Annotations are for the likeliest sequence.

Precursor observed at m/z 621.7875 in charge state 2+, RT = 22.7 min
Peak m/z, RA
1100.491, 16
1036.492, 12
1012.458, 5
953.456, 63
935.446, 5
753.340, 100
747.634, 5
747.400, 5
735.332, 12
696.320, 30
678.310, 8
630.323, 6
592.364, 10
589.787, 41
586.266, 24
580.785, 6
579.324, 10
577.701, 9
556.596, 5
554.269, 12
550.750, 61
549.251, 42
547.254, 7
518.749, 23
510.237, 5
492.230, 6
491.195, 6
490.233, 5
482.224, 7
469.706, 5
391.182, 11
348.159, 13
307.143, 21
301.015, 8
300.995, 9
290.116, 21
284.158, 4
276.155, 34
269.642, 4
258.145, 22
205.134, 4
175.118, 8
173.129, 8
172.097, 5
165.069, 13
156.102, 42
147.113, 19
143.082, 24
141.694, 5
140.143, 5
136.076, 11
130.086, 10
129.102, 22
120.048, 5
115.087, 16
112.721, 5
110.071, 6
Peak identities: 147.113 y1 +K, 276.155 y2 +E, 391.182 y3 +D, 492.230 y4 +T, 549.251 y5 +G, 696.320 y6 +F, 753.340 y7 +G, 953.456 y8 +K(+72.02), 1100.491 y9 +M(+15.99), 550.750 y9++, 586.266 y10++ +A, 143.082 b2 +AA, 290.116 b3 +M(+15.99), 490.233 b4 +K(+72.02), 547.254 b5 +G, 129.102 y1-H2O, 130.086 y1-NH3, 258.145 y2-H2O, 678.310 y6-H2O, 735.332 y7-H2O, 935.446 y8-H2O, 1036.492 y9-CH4SO, 518.749 y9-CH4SO++, 554.269 y10-CH4SO++, 630.323 b6-CH4SO, 115.087 a2, 589.787 precursor-CH4SO++, 348.159 M(+15.99)K(+72.02) internal
Proposed sequence: AAM(+15.99)K(+72.02)GFGTDEK
Posterior probability: 0.90
Not ruled out: none in contention
Mods: oxidation on M3 and lactylation on K4 | Chemical formula: C52H83N13O20S | Precursor mass error: +0.5 ppm | Intensity explained: 74% | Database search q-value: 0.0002 | Source protein: Annexin (LOC113210171, A0A9C6XCZ6) | Residues: 30-40

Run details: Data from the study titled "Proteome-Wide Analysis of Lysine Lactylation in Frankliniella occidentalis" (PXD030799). Species sampled: Frankliniella sp. BIOUG14947-G11. The sample: material: whole insect; extract: anti-lactyllysine immunoaffinity enrichment. Protease: trypsin. These are HCD spectra acquired on Q Exactive HF.